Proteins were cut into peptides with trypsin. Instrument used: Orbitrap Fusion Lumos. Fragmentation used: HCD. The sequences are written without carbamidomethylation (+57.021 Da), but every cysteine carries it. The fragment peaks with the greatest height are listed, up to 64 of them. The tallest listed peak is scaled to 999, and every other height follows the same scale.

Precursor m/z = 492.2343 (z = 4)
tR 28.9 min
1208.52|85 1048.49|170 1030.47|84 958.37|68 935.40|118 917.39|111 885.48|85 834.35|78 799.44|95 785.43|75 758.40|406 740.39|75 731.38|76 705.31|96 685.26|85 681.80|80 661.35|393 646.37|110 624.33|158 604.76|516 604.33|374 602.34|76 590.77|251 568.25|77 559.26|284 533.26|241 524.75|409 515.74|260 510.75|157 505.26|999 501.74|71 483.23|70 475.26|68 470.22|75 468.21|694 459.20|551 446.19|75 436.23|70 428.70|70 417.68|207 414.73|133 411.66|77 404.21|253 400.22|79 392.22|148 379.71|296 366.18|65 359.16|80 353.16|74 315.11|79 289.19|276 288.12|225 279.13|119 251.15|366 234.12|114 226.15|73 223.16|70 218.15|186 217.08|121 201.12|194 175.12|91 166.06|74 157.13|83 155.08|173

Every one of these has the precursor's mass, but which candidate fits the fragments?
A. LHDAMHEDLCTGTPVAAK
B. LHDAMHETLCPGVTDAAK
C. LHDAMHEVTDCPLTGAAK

B (LHDAMHETLCPGVTDAAK).

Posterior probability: 0.99
Peaks accounted for: 155.08 [int PG], 201.12 [y(2)-NH3], 217.08 [int TD], 218.15 [y(2)], 223.16 [a(2)], 251.15 [b(2)], 288.12 [int TDA], 289.19 [y(3)], 315.11 [int CPG], 353.16 [b(6)²⁺], 359.16 [int TDAA], 366.18 [b(3)], 379.71 [y(8)²⁺], 404.21 [y(4)], 417.68 [b(7)²⁺], 459.20 [b(8)-H2O²⁺], 468.21 [b(8)²⁺], 470.22 [int PGVTD], 505.26 [y(5)], 515.74 [b(9)-H2O²⁺], 524.75 [b(9)²⁺], 568.25 [b(5)], 604.33 [y(6)], 604.76 [b(10)²⁺], 661.35 [y(7)], 681.80 [b(12)²⁺], 705.31 [b(6)], 740.39 [y(8)-H2O], 758.40 [y(8)], 834.35 [b(7)], 917.39 [b(8)-H2O], 935.40 [b(8)], 1030.47 [b(9)-H2O], 1048.49 [b(9)], 1208.52 [b(10)]